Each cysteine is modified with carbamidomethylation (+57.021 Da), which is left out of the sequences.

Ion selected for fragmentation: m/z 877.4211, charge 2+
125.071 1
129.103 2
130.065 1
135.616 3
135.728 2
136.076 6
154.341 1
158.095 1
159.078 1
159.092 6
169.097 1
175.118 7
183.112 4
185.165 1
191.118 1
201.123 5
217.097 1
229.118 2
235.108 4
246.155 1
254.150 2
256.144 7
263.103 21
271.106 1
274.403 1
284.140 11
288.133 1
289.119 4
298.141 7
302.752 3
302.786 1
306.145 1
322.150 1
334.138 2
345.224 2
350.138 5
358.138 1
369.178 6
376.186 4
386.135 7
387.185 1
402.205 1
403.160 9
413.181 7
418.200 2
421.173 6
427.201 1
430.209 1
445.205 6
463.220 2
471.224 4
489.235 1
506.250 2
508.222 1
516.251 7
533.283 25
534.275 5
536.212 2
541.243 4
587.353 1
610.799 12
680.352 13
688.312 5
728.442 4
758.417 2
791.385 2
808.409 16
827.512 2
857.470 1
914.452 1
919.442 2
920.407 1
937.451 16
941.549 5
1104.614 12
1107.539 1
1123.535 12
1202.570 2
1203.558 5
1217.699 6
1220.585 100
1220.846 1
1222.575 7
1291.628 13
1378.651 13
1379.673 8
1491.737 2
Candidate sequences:
  FDLSAPWEQFPNFR (almost certain)
Mods: none
Molecular formula: C84H112N20O22
Calculated monoisotopic mass: 1752.8260 Da
Precursor error: +0.9 ppm
Intensity explained: 69%
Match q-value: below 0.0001
Peak identities:
mz,ion
158.10,y1-17
159.08,int. SA
159.09,immonium W
169.10,int. AP
175.12,y1
183.11,int. LS-18
201.12,int. LS
229.12,int. DL
235.11,a2
256.14,int. PW-28
263.10,b2
284.14,int. PW
376.19,b3
387.19,int. DLSA
413.18,int. PWE
445.21,b4-18
463.22,b4
516.25,b5-18
533.28,y4
541.24,int. PWEQ
610.80,y9^2+
680.35,y5
688.31,int. PWEQF
791.39,y6-17
808.41,y6
919.44,y7-18
937.45,y7
1123.54,y8
1202.57,y9-18
1203.56,b10-18
1220.59,y9
1291.63,y10
1378.65,y11
1491.74,y12

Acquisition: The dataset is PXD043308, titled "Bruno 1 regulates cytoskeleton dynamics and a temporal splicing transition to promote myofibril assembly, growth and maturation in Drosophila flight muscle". This one is from Drosophila melanogaster. The sample: material: flight muscle. Cleavage enzyme: trypsin. Run on Q Exactive HF, fragmented with HCD.